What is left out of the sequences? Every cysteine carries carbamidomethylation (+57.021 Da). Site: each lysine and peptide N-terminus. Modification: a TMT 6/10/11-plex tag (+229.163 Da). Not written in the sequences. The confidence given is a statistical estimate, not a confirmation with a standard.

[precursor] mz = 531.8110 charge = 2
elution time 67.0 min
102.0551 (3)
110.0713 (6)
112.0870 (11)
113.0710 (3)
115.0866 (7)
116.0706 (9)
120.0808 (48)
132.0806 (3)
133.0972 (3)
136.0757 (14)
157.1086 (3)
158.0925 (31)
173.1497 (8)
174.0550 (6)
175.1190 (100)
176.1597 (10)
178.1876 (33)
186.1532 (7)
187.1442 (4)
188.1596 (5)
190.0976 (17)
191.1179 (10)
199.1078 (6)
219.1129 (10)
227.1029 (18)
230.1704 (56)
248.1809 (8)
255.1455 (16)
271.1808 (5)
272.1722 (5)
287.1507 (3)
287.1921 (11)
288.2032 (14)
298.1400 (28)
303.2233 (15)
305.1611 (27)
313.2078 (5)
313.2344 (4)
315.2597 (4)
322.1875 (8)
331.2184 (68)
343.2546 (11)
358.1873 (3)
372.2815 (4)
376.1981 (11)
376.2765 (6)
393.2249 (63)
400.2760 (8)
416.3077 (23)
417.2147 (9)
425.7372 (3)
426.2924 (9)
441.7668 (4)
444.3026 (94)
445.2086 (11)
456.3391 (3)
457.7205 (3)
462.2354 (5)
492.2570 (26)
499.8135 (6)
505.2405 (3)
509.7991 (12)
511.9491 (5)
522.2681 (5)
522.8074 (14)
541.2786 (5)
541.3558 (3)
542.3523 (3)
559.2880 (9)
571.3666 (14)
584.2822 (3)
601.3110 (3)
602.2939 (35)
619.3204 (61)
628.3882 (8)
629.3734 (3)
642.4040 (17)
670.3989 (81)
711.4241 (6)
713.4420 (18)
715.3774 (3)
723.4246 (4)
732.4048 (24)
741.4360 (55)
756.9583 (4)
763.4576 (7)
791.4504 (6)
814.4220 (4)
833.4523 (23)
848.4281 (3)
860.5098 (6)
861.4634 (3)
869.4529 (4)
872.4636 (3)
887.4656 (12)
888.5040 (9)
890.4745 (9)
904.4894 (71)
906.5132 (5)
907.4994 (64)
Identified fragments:
mz,ion
175.1190,y1
322.1875,y2
393.2249,y3
522.2681,y4
619.3204,y5
732.4048,y6
331.2184,b1
444.3026,b2
541.3558,b3
670.3989,b4
741.4360,b5
888.5040,b6
157.1086,y1-H2O
158.0925,y1-NH3
305.1611,y2-NH3
376.1981,y3-NH3
505.2405,y4-NH3
601.3110,y5-H2O
602.2939,y5-NH3
715.3774,y6-NH3
426.2924,b2-H2O
723.4246,b5-H2O
303.2233,a1
416.3077,a2
642.4040,a4
713.4420,a5
860.5098,a6
522.8074,precursor-H2O²⁺
191.1179,int AF-CO
199.1078,int PE-CO
219.1129,int AF
227.1029,int PE
298.1400,int PEA
445.2086,int PEAF
102.0551,E immonium
112.0870,R-NH3 immonium
120.0808,F immonium
230.1704,cleaved tag
Match: TIPEAFR (near certain)
Formula: C46[13C]4H80N11[15N]O13
Calculated mass: 1061.6072 Da
Precursor error: +0.2 ppm
Share of listed intensity explained: 63%
Bond coverage: 6 of 6
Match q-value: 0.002
Stretches of unproven order: none

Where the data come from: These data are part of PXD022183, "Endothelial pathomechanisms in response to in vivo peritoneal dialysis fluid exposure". Species sampled: Homo sapiens. Digested with trypsin. The fragmentation method was HCD, and the measurements were made on Q Exactive.